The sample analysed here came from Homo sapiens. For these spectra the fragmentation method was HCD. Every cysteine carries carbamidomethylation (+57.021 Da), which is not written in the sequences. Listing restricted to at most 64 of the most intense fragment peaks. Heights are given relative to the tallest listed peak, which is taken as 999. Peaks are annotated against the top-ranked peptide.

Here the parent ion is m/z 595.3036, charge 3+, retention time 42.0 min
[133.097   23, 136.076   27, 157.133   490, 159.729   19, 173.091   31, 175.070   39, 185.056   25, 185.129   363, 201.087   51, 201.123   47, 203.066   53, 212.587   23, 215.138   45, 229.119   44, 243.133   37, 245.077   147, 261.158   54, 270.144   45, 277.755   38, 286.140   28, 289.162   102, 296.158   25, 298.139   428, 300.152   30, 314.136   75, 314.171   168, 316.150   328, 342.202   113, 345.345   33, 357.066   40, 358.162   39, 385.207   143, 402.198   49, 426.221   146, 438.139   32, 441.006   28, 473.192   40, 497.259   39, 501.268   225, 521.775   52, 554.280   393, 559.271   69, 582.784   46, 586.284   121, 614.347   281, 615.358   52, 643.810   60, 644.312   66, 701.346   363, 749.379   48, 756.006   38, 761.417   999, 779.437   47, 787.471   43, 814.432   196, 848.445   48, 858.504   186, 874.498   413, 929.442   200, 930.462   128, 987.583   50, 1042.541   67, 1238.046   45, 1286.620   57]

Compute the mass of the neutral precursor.
Taking the proton mass 1.00728 off the m/z and then multiplying by 3 gives 1782.889 Da.

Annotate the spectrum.
y3 +GGR (289.16); y4 +H (426.22); y5 +A (497.26); y6 +G (554.28); y7 +F (701.35); y8 +L (814.43); y10 +LD (1042.54); y10^2+ (521.78); y12 +DE (1286.62); y12^2+ (643.81); b2 +AL (185.13); b3 +E (314.17); b4 +A (385.21); b3-H2O (296.16); a2 (157.13); internal LDL (342.20); internal IDE (358.16); y12^2+ M+1 (644.31)

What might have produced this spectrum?
ALEAIDELDLFGAHGGR
Est. probability: 99%
Also possible: none

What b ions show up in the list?
b2, b3 and b4.

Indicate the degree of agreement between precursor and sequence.
Calculated m/z 595.3040 implies an error of -0.6 ppm.

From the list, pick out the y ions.
y3, y4, y5, y6, y7, y8, y10 and y12.